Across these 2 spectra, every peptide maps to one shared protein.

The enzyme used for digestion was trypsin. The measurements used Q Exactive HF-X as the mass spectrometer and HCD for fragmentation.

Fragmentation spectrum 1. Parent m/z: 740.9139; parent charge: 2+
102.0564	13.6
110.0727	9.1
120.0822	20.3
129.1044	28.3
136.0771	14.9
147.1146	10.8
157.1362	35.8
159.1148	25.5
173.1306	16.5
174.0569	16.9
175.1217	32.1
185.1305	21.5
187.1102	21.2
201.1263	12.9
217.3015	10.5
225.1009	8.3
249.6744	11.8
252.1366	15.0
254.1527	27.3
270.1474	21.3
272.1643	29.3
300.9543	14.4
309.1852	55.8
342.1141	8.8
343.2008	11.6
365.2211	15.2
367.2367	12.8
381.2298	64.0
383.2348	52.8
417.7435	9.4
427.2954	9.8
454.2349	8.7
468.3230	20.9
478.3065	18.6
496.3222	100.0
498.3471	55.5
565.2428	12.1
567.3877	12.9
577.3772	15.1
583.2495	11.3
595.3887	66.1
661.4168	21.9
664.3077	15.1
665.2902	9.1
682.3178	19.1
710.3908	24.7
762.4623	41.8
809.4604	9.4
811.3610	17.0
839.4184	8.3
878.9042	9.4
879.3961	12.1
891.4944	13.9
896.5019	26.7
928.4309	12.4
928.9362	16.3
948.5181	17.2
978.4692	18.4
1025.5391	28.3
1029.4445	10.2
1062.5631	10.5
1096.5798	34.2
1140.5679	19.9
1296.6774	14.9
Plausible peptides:
  AISLAESVTIDPHK (confidence 99%)
Fragment ions:
102.0564,immonium E
110.0727,immonium H
129.1044,y1-H2O
147.1146,y1
157.1362,a2
185.1305,b2
254.1527,b3-H2O
272.1643,b3
367.2367,b4-H2O
381.2298,y3
710.3908,y6
809.4604,y7
896.5019,y8
1025.5391,y9
1096.5798,y10

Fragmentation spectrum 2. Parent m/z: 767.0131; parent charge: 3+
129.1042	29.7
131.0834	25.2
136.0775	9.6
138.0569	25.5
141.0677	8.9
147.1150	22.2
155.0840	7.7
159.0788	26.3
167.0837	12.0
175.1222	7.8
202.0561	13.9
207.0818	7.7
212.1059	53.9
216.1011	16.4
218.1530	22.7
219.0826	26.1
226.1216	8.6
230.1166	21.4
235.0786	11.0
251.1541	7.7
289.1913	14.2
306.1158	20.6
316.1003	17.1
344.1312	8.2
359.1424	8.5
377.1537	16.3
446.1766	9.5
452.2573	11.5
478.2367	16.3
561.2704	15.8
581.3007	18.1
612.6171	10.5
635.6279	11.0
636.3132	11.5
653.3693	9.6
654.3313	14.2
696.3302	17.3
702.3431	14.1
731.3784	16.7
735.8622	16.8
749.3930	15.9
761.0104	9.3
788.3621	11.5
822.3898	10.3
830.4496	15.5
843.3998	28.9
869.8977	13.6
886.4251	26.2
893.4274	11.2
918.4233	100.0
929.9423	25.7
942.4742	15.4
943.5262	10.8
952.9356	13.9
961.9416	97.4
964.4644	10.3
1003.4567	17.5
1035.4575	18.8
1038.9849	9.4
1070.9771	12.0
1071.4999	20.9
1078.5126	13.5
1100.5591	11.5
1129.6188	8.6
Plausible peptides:
  ASAM[+15.9949]SPYM[+15.9949]NDKEVFDEYAAK (confidence 99%)
Fragment ions:
129.1042,y1-H2O
131.0834,a2
136.0775,immonium Y
141.0677,b2-H2O
147.1150,y1
159.0788,b2
207.0818,int. M[+15.9949]S-CO
212.1059,b3-H2O
218.1530,y2
219.0826,int. AM[+15.9949]
230.1166,b3
235.0786,int. M[+15.9949]S
289.1913,y3
306.1158,int. SAM[+15.9949]
359.1424,b4-H2O
377.1537,b4
446.1766,b5-H2O
452.2573,y4
581.3007,y5
696.3302,y6
761.0104,precursor-H2O³⁺
788.3621,y13²⁺
843.3998,y7
869.8977,y14²⁺
886.4251,y15-CH4SO²⁺
918.4233,y15²⁺
929.9423,y16-CH4SO²⁺
942.4742,y8
952.9356,y16-H2O²⁺
961.9416,y16²⁺
1003.4567,y17-CH4SO²⁺
1035.4575,y17²⁺
1038.9849,y18-CH4SO²⁺
1070.9771,y18²⁺
Probably co-isolated: MPDLNAANVESAM[+15.9949]R/2 at m/z 767.87, with y1 175.1222, b3 344.1312, y7 822.3898, y8 893.4274, y9 964.4644, y10 1078.5126

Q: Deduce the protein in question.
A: Tyrosine decarboxylase (tdc, A0AAW8R8H0, Carnobacterium divergens).

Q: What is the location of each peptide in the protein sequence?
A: AISLAESVTIDPHK (378-391), ASAMSPYMNDKEVFDEYAAK (584-603).

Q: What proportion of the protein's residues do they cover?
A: Coverage by residue: 34 of 620 (5%).